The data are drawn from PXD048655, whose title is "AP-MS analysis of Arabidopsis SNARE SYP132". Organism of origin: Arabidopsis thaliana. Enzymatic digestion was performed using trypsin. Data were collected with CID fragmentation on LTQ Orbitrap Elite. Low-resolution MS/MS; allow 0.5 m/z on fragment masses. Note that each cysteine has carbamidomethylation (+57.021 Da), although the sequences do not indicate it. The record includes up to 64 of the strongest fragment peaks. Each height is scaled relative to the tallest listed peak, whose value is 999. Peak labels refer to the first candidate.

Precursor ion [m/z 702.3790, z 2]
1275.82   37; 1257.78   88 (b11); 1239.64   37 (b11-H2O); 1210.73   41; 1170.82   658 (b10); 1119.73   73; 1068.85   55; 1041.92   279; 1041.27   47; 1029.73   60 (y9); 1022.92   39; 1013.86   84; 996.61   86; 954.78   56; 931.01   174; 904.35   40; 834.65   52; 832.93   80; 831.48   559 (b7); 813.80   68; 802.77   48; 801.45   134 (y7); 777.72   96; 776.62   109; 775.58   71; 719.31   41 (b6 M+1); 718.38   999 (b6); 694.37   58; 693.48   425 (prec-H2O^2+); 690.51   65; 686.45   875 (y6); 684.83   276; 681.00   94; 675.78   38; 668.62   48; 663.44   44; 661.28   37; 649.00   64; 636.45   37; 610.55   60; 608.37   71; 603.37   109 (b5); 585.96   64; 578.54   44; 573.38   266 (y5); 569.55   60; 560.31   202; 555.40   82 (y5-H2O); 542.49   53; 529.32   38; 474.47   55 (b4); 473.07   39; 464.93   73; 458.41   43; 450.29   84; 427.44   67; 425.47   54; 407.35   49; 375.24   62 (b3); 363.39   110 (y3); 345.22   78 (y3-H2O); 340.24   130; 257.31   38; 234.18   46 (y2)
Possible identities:
  AFRVEDLPIESK | 99%
Mods: none; Formula: C63H102N16O20; Precursor mass error: -1.6 ppm; Bond coverage: 8 of 11; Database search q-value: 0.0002; Measured neutral mass: 1402.743 Da